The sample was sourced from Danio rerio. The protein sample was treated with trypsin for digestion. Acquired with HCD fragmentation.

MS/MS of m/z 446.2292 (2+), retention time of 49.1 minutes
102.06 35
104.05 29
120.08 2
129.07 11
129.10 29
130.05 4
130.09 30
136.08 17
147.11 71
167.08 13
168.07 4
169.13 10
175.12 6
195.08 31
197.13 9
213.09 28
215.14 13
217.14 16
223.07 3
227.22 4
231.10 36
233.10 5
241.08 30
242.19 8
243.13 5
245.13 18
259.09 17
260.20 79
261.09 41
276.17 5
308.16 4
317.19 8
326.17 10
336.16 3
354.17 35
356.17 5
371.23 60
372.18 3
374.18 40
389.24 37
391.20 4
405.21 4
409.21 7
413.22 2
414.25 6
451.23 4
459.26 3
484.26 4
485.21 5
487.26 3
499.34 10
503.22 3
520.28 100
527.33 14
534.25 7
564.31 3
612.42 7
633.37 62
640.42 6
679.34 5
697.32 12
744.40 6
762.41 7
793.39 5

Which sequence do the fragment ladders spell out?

Charge 2+ and m/z 446.2292 put the neutral mass of the precursor at 890.444 Da.

y series, read from the C-terminus, beginning at water plus a proton (19.018):
y1 147.11: +128.09 = K
y2 260.20: +113.09 = L/I
y3 389.24: +129.04 = E
y4 520.28: +131.04 = M
y5 633.37: +113.09 = L/I
y6 762.41: +129.04 = E
What remains between the final y ion and the whole peptide (MH+)? 129.04 = E

b ladder, starting at 1.007 for a proton, read from the N-terminus:
b2 259.09: +258.08 = possibly E + E
b3 372.18: +113.09 = L/I
b4 503.22: +131.04 = M
Remaining mass between the last b ion and MH+ - H2O: 370.22 = residues not identified by this step

The sequence assigned to this spectrum is EELMEIK, and its computed mass is 890.442 Da. The steps do not tell L from I, so the letters chosen there are not shown by the ladders.

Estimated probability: 99%
Interpreted peaks: 147.11 -> y1, 260.20 -> y2, 389.24 -> y3, 520.28 -> y4, 633.37 -> y5, 317.19 -> y5^2+, 762.41 -> y6, 259.09 -> b2, 372.18 -> b3, 503.22 -> b4, 129.10 -> y1-H2O, 130.09 -> y1-NH3, 242.19 -> y2-H2O, 371.23 -> y3-H2O, 744.40 -> y6-H2O, 241.08 -> b2-H2O, 354.17 -> b3-H2O, 485.21 -> b4-H2O, 102.06 -> a1, 231.10 -> a2, 215.14 -> internal EL-CO, 217.14 -> internal LM-CO, 233.10 -> internal ME-CO, 243.13 -> internal EL, 245.13 -> internal LM, 261.09 -> internal ME, 356.17 -> internal ELM-H2O, 374.18 -> internal ELM, 487.26 -> internal LMEI, 104.05 -> immonium M
Probable second peptide in the scan: RISGLIYEETR (3+, m/z 446.25): 175.12 -> y1, 276.17 -> y2, 405.21 -> y3, 414.25 -> b4, 527.33 -> b5, 534.25 -> y4, 640.42 -> b6, 697.32 -> y5